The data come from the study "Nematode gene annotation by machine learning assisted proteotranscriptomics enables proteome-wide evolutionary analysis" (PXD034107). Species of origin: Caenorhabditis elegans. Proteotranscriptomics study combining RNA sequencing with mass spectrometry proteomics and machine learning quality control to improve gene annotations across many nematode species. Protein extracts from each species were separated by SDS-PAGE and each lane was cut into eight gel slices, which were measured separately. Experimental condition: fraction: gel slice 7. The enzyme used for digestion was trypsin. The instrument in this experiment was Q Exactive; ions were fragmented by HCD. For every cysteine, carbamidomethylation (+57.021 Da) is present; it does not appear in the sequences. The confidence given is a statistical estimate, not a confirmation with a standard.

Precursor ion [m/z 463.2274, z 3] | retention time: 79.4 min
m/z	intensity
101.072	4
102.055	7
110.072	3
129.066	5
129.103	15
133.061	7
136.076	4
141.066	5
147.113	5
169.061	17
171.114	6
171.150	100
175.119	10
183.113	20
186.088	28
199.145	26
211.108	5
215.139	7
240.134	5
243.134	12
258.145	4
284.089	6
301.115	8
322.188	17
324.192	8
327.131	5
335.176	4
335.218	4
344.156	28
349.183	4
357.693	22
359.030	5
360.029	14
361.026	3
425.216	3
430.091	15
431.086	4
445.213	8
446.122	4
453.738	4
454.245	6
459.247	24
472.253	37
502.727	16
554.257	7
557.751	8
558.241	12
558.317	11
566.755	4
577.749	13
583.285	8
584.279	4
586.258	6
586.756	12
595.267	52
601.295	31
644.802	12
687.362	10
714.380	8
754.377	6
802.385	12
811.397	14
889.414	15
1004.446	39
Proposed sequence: VVGQDSN(deam)EVHFR (99%)
Modified residues: deamidation on N7 | Formula: C59H90N18O21 | Calculated monoisotopic mass: 1386.6528 Da | Share of listed intensity explained: 54% | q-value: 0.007 | Protein match: Small ubiquitin-related modifier (smo-1, P55853) | Position in protein: 19-30 | Taxon: Caenorhabditis elegans | Order taken from the database: none
Fragment matches: Imm-Q = 101.07, Imm-E = 102.06, Imm-H = 110.07, a2 = 171.15, y1 = 175.12, GQ internal = 186.09, b2 = 199.15, GQD internal = 301.12, y2 = 322.19, y5-H2O(2+) = 335.18, y7(2+) = 445.21, y3 = 459.25, y8(2+) = 502.73, y9-H2O(2+) = 557.75, y9-NH3(2+) = 558.24, y4 = 558.32, y9(2+) = 566.76, y10-H2O(2+) = 586.26, y10-NH3(2+) = 586.76, y10(2+) = 595.27, y11(2+) = 644.80, y5 = 687.36, y6 = 802.39, y7 = 889.41, y8 = 1004.45